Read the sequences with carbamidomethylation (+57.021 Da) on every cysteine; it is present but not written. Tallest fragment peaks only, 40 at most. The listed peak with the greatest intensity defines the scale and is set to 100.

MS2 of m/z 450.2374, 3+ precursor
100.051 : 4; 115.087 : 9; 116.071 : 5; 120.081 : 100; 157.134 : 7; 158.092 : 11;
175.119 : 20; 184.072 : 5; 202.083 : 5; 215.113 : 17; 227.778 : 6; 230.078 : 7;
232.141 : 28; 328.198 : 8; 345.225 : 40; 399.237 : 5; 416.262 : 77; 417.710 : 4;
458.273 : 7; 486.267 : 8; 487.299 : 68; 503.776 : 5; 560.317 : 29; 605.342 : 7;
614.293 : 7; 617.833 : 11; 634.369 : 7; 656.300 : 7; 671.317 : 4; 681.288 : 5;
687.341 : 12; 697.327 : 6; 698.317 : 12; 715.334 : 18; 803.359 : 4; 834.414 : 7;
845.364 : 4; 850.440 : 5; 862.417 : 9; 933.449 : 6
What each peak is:
* 175.119 = y1 +R
* 232.141 = y2 +G
* 345.225 = y3 +L
* 416.262 = y4 +A
* 487.299 = y5 +A
* 634.369 = y6 +F
* 850.440 = y8 +DT
* 503.776 = y9^2 +R
* 560.317 = y10^2 +L
* 617.833 = y11^2 +D
* 230.078 = b2 +ND
* 614.293 = b5 +LRD
* 715.334 = b6 +T
* 862.417 = b7 +F
* 933.449 = b8 +A
* 158.092 = y1-NH3
* 215.113 = y2-NH3
* 328.198 = y3-NH3
* 399.237 = y4-NH3
* 697.327 = b6-H2O
* 698.317 = b6-NH3
* 202.083 = a2
* 687.341 = a6
* 834.414 = a7
* 486.267 = int LRDT
* 120.081 = immonium F
ID: NDLRDTFAALGR, very high, 99%
Precursor error: +0.6 ppm; Intensity explained: 87%; Cleavages seen: 11 of 11; Species: Mus musculus; Observed mass: 1347.690 Da

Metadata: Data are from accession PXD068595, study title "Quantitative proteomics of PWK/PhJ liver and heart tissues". The material is from Mus musculus. Sample details: strain: PWK/PhJ; material: heart. Proteins were cut into peptides with trypsin. Recorded with HCD fragmentation (instrument: Orbitrap Exploris 480).